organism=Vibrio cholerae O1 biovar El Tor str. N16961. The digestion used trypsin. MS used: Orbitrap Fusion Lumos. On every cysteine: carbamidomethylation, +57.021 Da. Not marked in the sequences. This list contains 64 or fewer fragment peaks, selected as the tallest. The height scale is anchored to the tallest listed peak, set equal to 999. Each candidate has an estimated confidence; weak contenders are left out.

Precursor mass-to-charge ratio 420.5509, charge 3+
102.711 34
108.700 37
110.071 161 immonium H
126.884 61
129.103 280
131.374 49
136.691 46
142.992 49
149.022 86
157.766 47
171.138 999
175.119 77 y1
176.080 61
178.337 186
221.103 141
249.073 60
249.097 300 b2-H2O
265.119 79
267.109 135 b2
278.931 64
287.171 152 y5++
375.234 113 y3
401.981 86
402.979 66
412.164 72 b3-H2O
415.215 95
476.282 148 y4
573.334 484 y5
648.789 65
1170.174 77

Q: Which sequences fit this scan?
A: EHYEKPTTVR
Match confidence: near certain
Lower-ranked matches: -

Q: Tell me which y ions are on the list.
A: y1, y3, y4 and y5.

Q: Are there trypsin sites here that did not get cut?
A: It has none.